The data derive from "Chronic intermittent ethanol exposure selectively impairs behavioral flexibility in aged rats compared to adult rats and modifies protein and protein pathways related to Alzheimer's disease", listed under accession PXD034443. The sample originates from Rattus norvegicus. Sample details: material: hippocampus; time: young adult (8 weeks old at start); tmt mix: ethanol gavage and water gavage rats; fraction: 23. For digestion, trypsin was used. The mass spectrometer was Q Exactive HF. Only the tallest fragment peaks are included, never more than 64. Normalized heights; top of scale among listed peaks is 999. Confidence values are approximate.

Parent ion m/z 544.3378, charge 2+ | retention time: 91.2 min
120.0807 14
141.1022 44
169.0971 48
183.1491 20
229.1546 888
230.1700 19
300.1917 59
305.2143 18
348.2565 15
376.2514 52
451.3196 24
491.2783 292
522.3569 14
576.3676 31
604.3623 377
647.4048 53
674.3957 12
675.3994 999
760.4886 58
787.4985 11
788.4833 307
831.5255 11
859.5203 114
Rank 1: [+304.2071]-ADIAIAPL - 0.99
Elemental formula: C44[13C]7H87N9[15N]2O14
Intensity explained: 97%
Backbone bonds with an ion: 6 of 7
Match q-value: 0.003
Protein match: Glutamate receptor 2 (Gria2, P19491)
Taxon: Rattus norvegicus
Observed mass: 1086.661 Da
Fragment ions: 141.1022 [int(AP-CO)], 169.0971 [int(AP)], 229.1546 [y2+], 300.1917 [y3+], 305.2143 [intact tag], 348.2565 [a1+], 376.2514 [b1+], 491.2783 [b2+], 576.3676 [a3+], 604.3623 [b3+], 647.4048 [a4+], 675.3994 [b4+], 760.4886 [a5+], 788.4833 [b5+], 831.5255 [a6+], 859.5203 [b6+]